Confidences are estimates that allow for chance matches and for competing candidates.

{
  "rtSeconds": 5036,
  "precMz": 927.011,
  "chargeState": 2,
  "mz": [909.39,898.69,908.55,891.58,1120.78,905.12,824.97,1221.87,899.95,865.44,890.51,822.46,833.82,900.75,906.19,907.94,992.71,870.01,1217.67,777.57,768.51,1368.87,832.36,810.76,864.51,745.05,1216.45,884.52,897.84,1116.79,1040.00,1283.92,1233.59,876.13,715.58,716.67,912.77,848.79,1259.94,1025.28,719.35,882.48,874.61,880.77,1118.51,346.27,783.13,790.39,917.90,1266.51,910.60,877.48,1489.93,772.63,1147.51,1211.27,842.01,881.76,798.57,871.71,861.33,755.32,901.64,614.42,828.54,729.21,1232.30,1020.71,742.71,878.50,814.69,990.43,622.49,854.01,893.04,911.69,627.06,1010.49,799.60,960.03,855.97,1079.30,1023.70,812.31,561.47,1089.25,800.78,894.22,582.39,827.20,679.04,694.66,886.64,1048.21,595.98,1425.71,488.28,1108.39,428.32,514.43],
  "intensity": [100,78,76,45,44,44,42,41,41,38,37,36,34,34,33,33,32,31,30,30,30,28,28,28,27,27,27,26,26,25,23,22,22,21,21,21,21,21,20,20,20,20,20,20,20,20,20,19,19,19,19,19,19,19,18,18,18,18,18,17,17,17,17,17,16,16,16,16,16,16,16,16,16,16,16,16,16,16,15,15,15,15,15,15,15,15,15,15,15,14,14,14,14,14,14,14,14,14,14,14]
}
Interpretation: SVIGAGFTGATTAFLIAQK
How sure: 0.99
PTMs: none
Elemental formula: C85H137N21O25
Monoisotopic mass: 1852.0094 Da
Protein match: Malate dehydrogenase (mdh, P49814)
Protein positions: 9-27
Organism: Bacillus subtilis
Precursor neutral mass: 1852.007 Da
Residues the ladder does not order: S1-I3, G4-A5, G9-A10, T12-I16, A17-K19
Fragment assignments:
mz,ion
891.58,y8
1120.78,y11
1221.87,y12
992.71,y9
777.57,y16²⁺
1368.87,y13
715.58,b8-H2O
874.61,y8-NH3 or y18-H2O²⁺
346.27,y3
1489.93,b16-H2O
772.63,y7-H2O
614.42,b7-H2O
428.32,b5

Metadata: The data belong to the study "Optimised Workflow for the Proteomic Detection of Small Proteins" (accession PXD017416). The sample derives from Bacillus subtilis subsp. subtilis str. 168. Experimental condition: strain: 168 trp+; material: cells (intracellular proteins); extract: Lys-C digest; method: LTQ Orbitrap Elite, CID. Which fragmentation method? CID. Fragment tolerance: 0.5 m/z.